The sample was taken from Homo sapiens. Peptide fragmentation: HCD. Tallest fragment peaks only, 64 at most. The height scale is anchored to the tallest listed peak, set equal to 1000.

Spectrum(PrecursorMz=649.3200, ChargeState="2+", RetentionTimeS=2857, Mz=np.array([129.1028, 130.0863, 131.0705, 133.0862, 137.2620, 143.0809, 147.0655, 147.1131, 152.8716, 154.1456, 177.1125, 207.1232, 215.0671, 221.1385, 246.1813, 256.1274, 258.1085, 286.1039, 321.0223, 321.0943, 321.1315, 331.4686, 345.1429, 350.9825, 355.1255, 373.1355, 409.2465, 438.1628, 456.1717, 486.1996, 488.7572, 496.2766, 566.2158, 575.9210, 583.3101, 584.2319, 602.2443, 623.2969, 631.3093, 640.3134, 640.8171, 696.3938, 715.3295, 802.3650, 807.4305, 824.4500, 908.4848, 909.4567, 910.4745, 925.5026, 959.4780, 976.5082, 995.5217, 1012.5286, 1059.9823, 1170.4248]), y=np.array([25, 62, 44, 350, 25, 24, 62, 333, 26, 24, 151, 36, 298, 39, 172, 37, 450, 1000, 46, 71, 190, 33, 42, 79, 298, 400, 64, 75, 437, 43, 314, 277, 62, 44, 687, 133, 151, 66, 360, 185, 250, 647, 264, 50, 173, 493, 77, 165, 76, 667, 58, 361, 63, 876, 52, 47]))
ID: (ac)-GDASTQLSSYVK
Confidence: 0.99
Competing matches: none
Modified residues: acetylation on the N-terminus
Mass error: +4.4 ppm
Explained intensity: 74%
Cleavages seen: 10 of 11
From protein: LETM1 domain-containing protein LETM2, mitochondrial (LETM2, Q2VYF4)
Protein positions: 249-260
Observed mass: 1296.625 Da
Residues whose order the peaks leave open: G1-D2
Marked peaks:
147.1131  y1 +K
246.1813  y2 +V
409.2465  y3 +Y
496.2766  y4 +S
583.3101  y5 +S
696.3938  y6 +L
824.4500  y7 +Q
925.5026  y8 +T
1012.5286  y9 +S
215.0671  b2 +(ac)-GD
286.1039  b3 +A
373.1355  b4 +S
602.2443  b6 +TQ
715.3295  b7 +L
802.3650  b8 +S
129.1028  y1-H2O
130.0863  y1-NH3
807.4305  y7-NH3
908.4848  y8-NH3
355.1255  b4-H2O
456.1717  b5-H2O
584.2319  b6-H2O
258.1085  a3
345.1429  a4
640.3134  parent-H2O^2
640.8171  parent-H2O^2 M+1